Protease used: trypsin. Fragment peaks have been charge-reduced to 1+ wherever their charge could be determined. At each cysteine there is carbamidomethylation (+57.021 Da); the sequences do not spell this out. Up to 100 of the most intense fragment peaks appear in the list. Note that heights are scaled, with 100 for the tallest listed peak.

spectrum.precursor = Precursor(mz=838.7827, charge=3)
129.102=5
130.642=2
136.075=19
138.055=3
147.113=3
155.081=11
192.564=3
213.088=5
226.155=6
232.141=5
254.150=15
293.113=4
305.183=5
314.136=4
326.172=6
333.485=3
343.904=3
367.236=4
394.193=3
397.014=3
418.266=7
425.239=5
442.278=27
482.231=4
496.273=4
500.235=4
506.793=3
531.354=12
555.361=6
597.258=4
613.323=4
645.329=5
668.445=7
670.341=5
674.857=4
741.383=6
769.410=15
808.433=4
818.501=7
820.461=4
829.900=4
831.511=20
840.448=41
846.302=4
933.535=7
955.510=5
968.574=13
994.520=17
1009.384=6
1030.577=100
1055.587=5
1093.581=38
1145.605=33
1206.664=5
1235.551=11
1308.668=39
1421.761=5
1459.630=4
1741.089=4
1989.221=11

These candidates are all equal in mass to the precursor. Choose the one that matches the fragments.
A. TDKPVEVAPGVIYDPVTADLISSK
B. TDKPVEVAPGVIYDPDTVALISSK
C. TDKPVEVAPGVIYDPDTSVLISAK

Candidate C. For the b and y ions, the match counts are 12 for A, 13 for B and 16 for C.

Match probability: 99%
Marked peaks: 129.10 [y1-H2O], 136.08 [Y immonium], 147.11 [y1], 155.08 [int. PG], 213.09 [int. DP], 226.16 [int. KP], 254.15 [int. PGV], 305.18 [y3], 314.14 [int. PDT], 326.17 [int. PVE], 367.24 [int. PGVI], 418.27 [y4], 425.24 [int. PVEV], 500.24 [int. PDTSV], 506.79 [y10-H2O++], 531.35 [y5], 613.32 [int. PDTSVL], 645.33 [int. PGVIYD], 670.34 [b6], 769.41 [b7], 818.50 [y8], 840.45 [b8], 933.54 [y9], 994.52 [b10], 1030.58 [y10], 1093.58 [b11], 1145.61 [y11], 1206.66 [b12], 1308.67 [y12], 1421.76 [y13]